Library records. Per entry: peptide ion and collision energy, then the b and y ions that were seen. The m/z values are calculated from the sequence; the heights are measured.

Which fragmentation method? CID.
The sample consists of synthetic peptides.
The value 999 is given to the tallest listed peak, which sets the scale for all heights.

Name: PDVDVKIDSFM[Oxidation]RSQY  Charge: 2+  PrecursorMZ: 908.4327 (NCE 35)
310.140 12 y2
312.155 73 b3
384.219 6 b7++
397.172 20 y3
427.182 480 b4
467.708 9 y7++
485.248 6 b9++
525.221 12 y8++
526.251 284 b5
553.273 127 y4
632.300 3 b11++
645.811 40 y10++
654.346 174 b6
695.345 407 y11++
700.308 100 y5
710.350 92 b12++
752.859 139 y12++
753.867 80 b13++
767.430 265 b7
802.393 999 y13++
817.896 633 b14++
847.377 108 y6
859.906 57 y14++
882.457 481 b8
934.409 644 y7
969.489 71 b9
1049.436 628 y8
1116.557 67 b10
1162.520 637 y9
1263.593 55 b11
1290.615 492 y10
1389.683 349 y11
1419.694 31 b12
1504.710 42 y12
1506.726 37 b13
1603.778 4 y13
1634.784 1 b14

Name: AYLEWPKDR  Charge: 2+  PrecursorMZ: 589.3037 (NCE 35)
175.119 56 y1
235.108 232 b2
258.150 12 y4++
290.146 25 y2
348.192 185 b3
351.190 97 y5++
415.711 57 y6++
418.241 35 y3
444.734 1 b7++
472.253 724 y7++
477.234 202 b4
502.248 4 b8++
515.294 999 y4
553.785 177 y8++
663.314 156 b5
701.373 863 y5
760.366 15 b6
830.416 495 y6
888.461 3 b7
943.500 256 y7
1003.488 178 b8
1106.563 4 y8

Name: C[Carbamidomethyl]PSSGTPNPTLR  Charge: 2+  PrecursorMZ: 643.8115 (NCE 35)
258.091 85 b2
288.203 50 y2
345.123 87 b3
349.203 39 y6++
389.251 27 y3
428.238 34 y8++
432.155 82 b4
486.303 223 y4
489.176 64 b5
515.270 332 y10++
563.796 109 y11++
590.224 241 b6
600.346 116 y5
697.399 999 y6
798.447 165 y7
801.320 48 b8
855.468 390 y8
898.372 5 b9
942.500 202 y9
999.420 43 b10
1029.532 232 y10
1112.504 32 b11
1126.585 7 y11

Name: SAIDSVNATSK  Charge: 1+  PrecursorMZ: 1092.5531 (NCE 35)
335.193 52 y3
387.187 54 b4
406.230 162 y4
474.219 47 b5
520.273 578 y5
573.288 61 b6
619.341 156 y6
687.331 43 b7
706.373 999 y7
758.368 326 b8
821.400 349 y8
859.416 106 b9
934.484 210 y9
946.448 60 b10
1005.521 18 y10

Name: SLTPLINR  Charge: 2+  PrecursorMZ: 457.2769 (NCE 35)
175.119 4 y1
201.123 206 b2
258.169 15 y4++
289.162 28 y2
302.171 484 b3
306.695 115 y5++
357.219 498 y6++
399.224 1 b4
402.246 25 y3
413.761 3 y7++
512.308 16 b5
515.330 15 y4
612.383 999 y5
625.392 23 b6
713.430 485 y6
739.435 5 b7
826.515 1 y7

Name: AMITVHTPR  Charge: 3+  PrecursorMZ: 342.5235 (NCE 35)
175.119 217 y1
187.113 3 y3++
203.085 140 b2
255.643 17 y4++
272.172 4 y2
305.177 10 y5++
316.169 11 b3
355.701 90 y6++
373.219 8 y3
377.699 3 b7++
412.243 999 y7++
426.226 6 b8++
477.763 171 y8++
510.278 9 y4
516.285 1 b5
609.347 6 y5
653.344 1 b6
710.394 2 y6
823.478 1 y7

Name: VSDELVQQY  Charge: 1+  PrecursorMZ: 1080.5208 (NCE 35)
302.135 1 b3
310.140 11 y2
431.177 16 b4
438.198 179 y3
537.267 83 y4
544.261 213 b5
643.330 329 b6
650.351 50 y5
771.388 522 b7
779.393 21 y6
894.420 27 y7
899.447 999 b8
981.452 6 y8

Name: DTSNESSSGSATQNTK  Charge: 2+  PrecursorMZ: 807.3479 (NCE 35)
248.160 77 y2
362.203 73 y3
418.157 43 b4
490.262 356 y4
547.199 241 b5
591.310 269 y5
634.231 507 b6
655.795 54 y13++
662.347 469 y6
699.311 224 y14++
721.263 275 b7
749.379 283 y7
865.317 25 b9
893.432 543 y9
952.349 199 b10
980.464 771 y10
1023.386 222 b11
1067.496 999 y11
1124.434 243 b12
1196.539 206 y12
1252.492 44 b13
1310.582 38 y13
1366.535 53 b14

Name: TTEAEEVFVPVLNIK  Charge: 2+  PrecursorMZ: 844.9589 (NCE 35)
260.197 8 y2
332.145 5 b3
374.240 53 y3
391.760 1 y7++
403.182 12 b4
465.295 1 y8++
487.324 68 y4
532.225 29 b5
579.350 2 y10++
586.392 13 y5
661.268 64 b6
679.390 4 y12++
683.445 999 y6
760.336 203 b7
782.513 390 y7
794.435 2 y14++
907.404 180 b8
929.582 680 y8
1006.473 434 b9
1028.650 206 y9
1103.526 11 b10
1157.693 126 y10
1202.594 44 b11
1286.735 48 y11
1315.678 54 b12
1357.773 26 y12
1429.721 24 b13
1486.815 4 y13
1542.805 31 b14